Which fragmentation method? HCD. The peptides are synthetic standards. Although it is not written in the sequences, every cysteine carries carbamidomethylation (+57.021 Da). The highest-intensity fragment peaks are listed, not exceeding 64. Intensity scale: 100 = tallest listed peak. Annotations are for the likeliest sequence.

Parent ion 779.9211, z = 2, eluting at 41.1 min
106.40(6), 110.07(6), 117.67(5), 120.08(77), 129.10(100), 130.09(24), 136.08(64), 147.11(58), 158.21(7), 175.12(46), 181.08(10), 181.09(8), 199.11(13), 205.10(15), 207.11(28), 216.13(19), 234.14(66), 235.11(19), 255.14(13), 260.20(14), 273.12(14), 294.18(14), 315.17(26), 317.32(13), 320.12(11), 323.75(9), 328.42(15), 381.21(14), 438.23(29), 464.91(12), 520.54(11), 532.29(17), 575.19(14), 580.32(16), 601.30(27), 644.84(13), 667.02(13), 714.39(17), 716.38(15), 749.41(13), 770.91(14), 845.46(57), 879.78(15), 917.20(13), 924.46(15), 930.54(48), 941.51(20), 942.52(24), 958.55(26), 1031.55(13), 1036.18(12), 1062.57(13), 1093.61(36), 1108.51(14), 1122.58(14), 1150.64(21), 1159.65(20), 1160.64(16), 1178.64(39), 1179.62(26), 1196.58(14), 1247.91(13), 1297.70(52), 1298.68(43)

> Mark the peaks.
120.08 -> F immonium | 129.10 -> y1-H2O+ | 130.09 -> y1-NH3+ | 136.08 -> Y immonium | 147.11 -> y1+ | 205.10 -> internal GF | 207.11 -> a2+ | 216.13 -> y2-H2O+ | 234.14 -> y2+ | 235.11 -> b2+ | 381.21 -> y3+ | 438.23 -> y4+ | 601.30 -> y5+ | 714.39 -> y6+ | 770.91 -> parent-H2O++ | 845.46 -> b7+ | 924.46 -> y8-NH3+ | 930.54 -> a8+ | 941.51 -> y8+ | 958.55 -> b8+ | 1150.64 -> a10+ | 1160.64 -> b10-H2O+ | 1178.64 -> b10+

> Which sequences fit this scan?
SFVRQLNLYGFSK, high